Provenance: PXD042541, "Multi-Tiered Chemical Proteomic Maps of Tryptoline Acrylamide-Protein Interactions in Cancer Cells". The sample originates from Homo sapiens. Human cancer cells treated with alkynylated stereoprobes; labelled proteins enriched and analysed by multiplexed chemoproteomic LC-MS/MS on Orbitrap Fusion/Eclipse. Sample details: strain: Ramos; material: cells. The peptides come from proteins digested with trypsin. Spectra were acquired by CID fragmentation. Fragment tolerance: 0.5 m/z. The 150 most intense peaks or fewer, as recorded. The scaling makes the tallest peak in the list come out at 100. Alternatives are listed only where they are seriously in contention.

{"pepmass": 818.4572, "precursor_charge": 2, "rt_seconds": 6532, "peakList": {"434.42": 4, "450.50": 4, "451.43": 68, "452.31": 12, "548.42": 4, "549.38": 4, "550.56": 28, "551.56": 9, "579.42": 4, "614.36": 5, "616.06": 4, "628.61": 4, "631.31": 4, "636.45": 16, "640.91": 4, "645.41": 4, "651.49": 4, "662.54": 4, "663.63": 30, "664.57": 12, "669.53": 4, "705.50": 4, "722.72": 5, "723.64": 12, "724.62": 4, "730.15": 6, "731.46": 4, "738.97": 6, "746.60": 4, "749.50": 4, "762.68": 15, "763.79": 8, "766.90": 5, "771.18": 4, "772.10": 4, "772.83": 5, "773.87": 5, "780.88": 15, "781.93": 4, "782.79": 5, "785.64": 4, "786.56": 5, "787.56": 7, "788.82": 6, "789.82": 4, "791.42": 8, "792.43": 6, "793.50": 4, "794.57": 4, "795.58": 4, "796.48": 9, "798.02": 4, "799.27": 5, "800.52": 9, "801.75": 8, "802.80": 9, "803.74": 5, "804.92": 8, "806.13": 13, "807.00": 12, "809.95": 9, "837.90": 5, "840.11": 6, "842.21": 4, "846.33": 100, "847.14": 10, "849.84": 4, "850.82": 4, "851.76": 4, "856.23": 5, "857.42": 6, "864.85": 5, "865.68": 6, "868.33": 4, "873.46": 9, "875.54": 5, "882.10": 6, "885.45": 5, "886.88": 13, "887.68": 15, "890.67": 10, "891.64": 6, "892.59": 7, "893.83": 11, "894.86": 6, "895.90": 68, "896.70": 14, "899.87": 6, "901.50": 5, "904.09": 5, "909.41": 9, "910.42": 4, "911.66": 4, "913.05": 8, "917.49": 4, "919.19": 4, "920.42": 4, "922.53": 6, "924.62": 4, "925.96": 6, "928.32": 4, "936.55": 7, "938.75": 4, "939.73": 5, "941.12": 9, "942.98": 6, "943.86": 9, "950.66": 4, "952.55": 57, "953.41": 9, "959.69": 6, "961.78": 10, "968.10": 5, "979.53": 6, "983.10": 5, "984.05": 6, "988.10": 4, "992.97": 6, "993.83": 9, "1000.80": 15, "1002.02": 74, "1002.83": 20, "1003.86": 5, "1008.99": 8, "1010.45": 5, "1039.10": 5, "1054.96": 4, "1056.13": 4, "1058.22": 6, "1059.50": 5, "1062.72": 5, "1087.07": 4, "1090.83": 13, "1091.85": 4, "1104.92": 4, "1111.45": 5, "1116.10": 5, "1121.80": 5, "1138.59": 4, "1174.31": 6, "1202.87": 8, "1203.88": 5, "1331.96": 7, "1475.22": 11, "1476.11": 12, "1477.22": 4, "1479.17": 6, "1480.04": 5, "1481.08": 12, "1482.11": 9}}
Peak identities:
ion	m/z
b1	434.42
y5	628.61
b3	636.45
b4-H2O	731.46
b4	749.50
y7	887.68
b5	909.41
b5+i	910.42
y8	1000.80
b7	1121.80
y10	1202.87
y10+i	1203.88
Assignment: [+304.2071]-ESDLC[+57.0215]VLNLIR - 90%
Modifications: a TMTpro tag on the N-terminus and carbamidomethylation on C5
Elemental formula: C64[13C]7H123N17[15N]2O22S
Calculated monoisotopic mass: 1634.8986 Da
Error: +0.7 ppm
Matched intensity: 7%
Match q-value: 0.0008
Protein match: F-box DNA helicase 1 (FBH1, Q8NFZ0)
Residues: 285-295
Protein's organism: Homo sapiens